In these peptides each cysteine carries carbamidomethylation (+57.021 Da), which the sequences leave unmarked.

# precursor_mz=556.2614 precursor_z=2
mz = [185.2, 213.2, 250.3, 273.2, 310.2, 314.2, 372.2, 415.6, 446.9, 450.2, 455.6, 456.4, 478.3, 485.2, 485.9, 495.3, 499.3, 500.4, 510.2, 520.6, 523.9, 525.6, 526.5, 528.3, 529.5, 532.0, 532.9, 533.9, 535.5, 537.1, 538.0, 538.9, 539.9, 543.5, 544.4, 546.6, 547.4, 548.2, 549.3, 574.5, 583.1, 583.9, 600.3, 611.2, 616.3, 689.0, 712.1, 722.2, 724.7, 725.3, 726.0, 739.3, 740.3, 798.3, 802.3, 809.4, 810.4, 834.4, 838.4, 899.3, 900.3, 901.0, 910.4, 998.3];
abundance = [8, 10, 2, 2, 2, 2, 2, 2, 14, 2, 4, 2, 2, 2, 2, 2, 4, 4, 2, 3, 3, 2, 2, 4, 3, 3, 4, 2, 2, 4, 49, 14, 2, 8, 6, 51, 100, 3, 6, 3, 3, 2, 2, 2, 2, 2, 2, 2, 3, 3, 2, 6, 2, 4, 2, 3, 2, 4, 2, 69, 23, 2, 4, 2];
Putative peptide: IVTDDEEYK (95%)
Mods: none | Elemental formula: C48H74N10O20 | Calculated mass: 1110.5081 Da | Matched intensity: 44% | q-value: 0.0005 | Precursor neutral mass: 1110.508 Da
Peaks accounted for: 798.3: y6; 899.3: y7 +T; 450.2: y7^2; 998.3: y8 +V; 213.2: b2 +IV; 185.2: a2; 547.4: parent-H2O^2; 900.3: y7 iso1

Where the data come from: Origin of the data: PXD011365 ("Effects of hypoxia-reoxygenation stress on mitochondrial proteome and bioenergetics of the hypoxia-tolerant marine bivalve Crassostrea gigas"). Derived from Magallana gigas. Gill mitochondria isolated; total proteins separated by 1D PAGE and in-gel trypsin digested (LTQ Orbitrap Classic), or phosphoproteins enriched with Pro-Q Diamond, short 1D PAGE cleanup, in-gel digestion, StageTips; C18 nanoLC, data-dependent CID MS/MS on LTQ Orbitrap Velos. The peptides result from digestion with trypsin. Fragment masses are of low resolution, good to about 0.5 m/z.